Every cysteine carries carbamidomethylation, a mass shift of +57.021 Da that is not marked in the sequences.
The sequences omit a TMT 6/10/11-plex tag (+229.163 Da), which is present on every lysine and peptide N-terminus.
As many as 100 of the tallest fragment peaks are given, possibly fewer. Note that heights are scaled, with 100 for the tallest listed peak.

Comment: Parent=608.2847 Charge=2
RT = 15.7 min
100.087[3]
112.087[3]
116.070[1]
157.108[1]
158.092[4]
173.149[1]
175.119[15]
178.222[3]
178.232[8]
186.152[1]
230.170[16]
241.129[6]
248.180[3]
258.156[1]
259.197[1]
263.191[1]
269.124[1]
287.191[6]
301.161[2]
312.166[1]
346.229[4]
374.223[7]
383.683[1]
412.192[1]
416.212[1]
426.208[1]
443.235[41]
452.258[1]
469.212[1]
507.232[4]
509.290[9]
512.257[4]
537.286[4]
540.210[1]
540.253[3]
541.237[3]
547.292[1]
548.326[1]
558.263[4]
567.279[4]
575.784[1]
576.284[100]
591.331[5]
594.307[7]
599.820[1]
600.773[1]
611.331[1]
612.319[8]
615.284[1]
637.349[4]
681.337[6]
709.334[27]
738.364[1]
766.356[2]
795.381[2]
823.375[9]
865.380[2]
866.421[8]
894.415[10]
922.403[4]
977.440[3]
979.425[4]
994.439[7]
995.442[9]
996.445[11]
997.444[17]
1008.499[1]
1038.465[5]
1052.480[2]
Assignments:
y1 +R	175.119
y5	507.232
b1 +G	287.191
b2 +S	374.223
b3 +Y	537.286
b4 +G	594.307
b5 +N(+0.98)	709.334
b6 +G	766.356
b7 +G	823.375
b8 +A	894.415
y1-H2O	157.108
y1-NH3	158.092
y2-CH4SO	258.156
y5-CH4SO	443.235
y6-CH4SO	558.263
y7-CH4SO	615.284
y9-CH4SO	865.380
a1	259.197
a2	346.229
a3	509.290
a5	681.337
a6	738.364
a7	795.381
a8	866.421
p-CH4SO(2+)	576.284
immonium R-NH3	112.087
whole tag	230.170
Rank 1: GSYGN(+0.98)GGAM(+15.99)R, probability 99%
Calculated monoisotopic mass: 1214.5553 Da
Explained intensity: 68%
Bonds covered: 9 of 9
From protein: ADP-ribosylhydrolase ARH3 (Adprs, F7FP45)
Species: Rattus norvegicus
Measured neutral mass: 1214.555 Da

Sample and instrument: The biological source of the sample is Rattus norvegicus. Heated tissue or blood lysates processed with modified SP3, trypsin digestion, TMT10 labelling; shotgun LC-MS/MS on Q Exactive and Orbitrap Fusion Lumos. The proteins had been digested by trypsin. Fragmentation method: HCD.